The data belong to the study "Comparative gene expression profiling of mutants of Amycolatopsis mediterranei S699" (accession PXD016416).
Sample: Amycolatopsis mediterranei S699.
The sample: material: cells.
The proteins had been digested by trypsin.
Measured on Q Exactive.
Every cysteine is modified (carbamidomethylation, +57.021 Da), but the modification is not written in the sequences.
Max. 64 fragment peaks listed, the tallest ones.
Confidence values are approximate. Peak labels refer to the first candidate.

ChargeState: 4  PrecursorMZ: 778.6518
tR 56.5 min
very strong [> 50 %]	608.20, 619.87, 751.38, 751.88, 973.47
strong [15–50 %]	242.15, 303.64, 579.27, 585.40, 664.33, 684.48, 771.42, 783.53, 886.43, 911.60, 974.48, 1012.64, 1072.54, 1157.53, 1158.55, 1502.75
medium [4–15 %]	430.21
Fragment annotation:
y7 771.42
y10 +VSD 1072.54
y15^2 751.38
b8 886.43
b11 +AAE 1157.53
b11^2 579.27
b13^2 +LG 664.33
int. LGA 242.15
int. PGGAF 430.21
y15^2 M+1 751.88
First choice: DAVDRSELAAELGALVPGGAFVSDGFGVVHR (0.60)
Precursor neutral mass: 3110.578 Da
Probable co-eluting peptide: FGDPETQVVLALLR (2+), giving y5 585.40, y6 684.48, y8 911.60, y9 1012.64